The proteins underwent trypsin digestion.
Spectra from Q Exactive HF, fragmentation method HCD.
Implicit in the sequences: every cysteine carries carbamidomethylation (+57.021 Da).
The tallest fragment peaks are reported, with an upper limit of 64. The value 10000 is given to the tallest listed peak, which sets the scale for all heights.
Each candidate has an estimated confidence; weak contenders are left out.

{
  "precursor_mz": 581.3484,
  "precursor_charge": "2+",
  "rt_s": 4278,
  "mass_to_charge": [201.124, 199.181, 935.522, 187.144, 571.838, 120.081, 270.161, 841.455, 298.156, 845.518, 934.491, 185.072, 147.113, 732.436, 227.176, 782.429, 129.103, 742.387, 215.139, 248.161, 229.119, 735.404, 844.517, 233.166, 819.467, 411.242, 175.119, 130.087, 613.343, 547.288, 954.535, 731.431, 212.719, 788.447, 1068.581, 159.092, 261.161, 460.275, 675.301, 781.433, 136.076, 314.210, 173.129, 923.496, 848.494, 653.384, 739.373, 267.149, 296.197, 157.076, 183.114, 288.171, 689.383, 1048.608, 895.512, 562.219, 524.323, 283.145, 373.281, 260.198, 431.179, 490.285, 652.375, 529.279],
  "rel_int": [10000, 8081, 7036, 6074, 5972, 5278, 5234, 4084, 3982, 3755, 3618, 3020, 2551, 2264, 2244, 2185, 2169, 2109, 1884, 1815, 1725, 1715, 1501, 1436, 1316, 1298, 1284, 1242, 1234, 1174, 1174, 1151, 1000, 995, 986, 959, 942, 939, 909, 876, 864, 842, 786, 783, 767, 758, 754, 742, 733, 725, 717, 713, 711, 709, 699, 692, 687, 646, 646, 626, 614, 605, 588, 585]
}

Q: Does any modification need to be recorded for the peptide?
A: Negative.

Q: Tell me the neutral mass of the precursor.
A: Using (m/z − 1.00728) × 2, the mass is 1160.682 Da.

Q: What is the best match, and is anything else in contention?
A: IISLFQAIEK
Chance of being right: 98%

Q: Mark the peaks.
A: y1 = 147.113; y4 = 460.275; y6 = 735.404; y7 = 848.494; y8 = 935.522; y9 = 1048.608; b2 = 227.176; b3 = 314.210; y1-H2O = 129.103; y1-NH3 = 130.087; b3-H2O = 296.197; a2 = 199.181; F immonium = 120.081
Likely co-fragmented peptide: TIVTDFNIVESTLHR [z=3] - y1 = 175.119; b2 = 215.139; y5 = 613.343; y6 = 742.387; y7 = 841.455; y8 = 954.535; y9 = 1068.581